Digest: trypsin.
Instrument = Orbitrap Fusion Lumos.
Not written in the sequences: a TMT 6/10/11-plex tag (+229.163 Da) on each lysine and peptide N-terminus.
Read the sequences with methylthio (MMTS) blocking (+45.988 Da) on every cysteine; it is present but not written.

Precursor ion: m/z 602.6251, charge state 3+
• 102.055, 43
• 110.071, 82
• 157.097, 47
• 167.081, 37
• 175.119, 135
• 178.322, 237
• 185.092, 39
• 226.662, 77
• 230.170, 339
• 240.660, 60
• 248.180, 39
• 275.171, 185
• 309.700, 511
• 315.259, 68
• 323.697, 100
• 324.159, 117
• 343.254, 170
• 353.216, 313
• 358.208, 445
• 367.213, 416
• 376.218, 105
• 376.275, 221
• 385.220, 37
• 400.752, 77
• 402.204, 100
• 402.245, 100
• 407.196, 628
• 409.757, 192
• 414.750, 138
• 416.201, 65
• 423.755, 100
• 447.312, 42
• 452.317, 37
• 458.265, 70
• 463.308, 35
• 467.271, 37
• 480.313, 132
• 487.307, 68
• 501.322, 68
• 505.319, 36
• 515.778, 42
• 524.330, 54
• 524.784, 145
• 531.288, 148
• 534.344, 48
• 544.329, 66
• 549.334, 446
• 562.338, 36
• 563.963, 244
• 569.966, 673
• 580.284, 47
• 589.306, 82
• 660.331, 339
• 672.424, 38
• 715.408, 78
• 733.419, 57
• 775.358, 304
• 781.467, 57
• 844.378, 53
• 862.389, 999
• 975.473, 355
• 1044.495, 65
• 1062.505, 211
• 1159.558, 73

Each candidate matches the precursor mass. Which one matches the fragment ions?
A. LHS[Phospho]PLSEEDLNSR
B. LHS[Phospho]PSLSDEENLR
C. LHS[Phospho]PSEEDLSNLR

Answer: B (LHS[Phospho]PSLSDEENLR).

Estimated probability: 99%
Peak annotations:
175.119 → y1
402.245 → y3
531.288 → y4
660.331 → y5
775.358 → y6
862.389 → y7
975.473 → y8
1062.505 → y9
1159.558 → y10
580.284 → y10(2+)
343.254 → b1
480.313 → b2
240.660 → b2(2+)
324.159 → b3(2+)
416.201 → b5(2+)
385.220 → y3-17
844.378 → y7-18
1044.495 → y9-18
549.334 → b3-98
275.171 → b3-98(2+)
323.697 → b4-98(2+)
733.419 → b5-98
367.213 → b5-98(2+)
407.196 → b5-18(2+)
423.755 → b6-98(2+)
467.271 → b7-98(2+)
524.784 → b8-98(2+)
589.306 → b9-98(2+)
315.259 → a1
452.317 → a2
569.966 → p-98(3+)
157.097 → internal PS-28
167.081 → internal PS-18
185.092 → internal PS
102.055 → Imm-E
110.071 → Imm-H
230.170 → whole tag